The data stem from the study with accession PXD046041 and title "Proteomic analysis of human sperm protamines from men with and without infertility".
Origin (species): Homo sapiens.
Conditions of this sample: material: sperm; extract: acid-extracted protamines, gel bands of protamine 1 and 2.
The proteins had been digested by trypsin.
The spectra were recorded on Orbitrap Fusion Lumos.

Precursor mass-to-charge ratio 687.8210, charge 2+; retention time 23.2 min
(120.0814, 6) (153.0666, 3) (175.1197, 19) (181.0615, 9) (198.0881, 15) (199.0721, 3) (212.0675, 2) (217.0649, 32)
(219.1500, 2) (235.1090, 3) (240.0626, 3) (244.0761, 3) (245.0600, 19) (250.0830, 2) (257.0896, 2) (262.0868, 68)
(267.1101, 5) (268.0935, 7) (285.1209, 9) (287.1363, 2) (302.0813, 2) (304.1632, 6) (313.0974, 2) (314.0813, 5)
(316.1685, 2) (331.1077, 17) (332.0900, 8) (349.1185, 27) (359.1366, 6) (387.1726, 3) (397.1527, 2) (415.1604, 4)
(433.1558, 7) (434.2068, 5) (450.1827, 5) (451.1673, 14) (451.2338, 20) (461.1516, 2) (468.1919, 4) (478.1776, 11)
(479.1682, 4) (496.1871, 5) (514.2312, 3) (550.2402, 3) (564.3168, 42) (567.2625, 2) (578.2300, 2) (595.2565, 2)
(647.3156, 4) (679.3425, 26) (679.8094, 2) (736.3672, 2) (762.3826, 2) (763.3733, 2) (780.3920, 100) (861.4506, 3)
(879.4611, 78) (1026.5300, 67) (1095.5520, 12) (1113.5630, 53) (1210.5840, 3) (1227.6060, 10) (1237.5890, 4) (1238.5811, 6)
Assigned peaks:
  175.1197 y(1)
  304.1632 y(2)
  451.2338 y(3)
  564.3168 y(4)
  679.3425 y(5)
  780.3920 y(6)
  879.4611 y(7)
  1026.5300 y(8)
  1113.5630 y(9)
  1227.6060 y(10)
  262.0868 b(2)
  349.1185 b(3)
  496.1871 b(4)
  595.2565 b(5)
  287.1363 y(2)-17
  434.2068 y(3)-17
  762.3826 y(6)-18
  861.4506 y(7)-18
  1095.5520 y(9)-18
  1210.5840 y(10)-17
  198.0881 b(2)-64
  244.0761 b(2)-18
  245.0600 b(2)-17
  285.1209 b(3)-64
  331.1077 b(3)-18
  332.0900 b(3)-17
  478.1776 b(4)-18
  578.2300 b(5)-17
  468.1919 a(4)
  567.2625 a(5)
  235.1090 int(SF)
  120.0814 imm F
Sequence: M[+15.9949]NSFVTDIFER (prob. 99%)
Modifications: oxidation on M1
Monoisotopic mass: 1373.6286 Da
Explained intensity: 81%
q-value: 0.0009
Species: Homo sapiens
Measured neutral mass: 1373.627 Da
Stretches of unproven order: none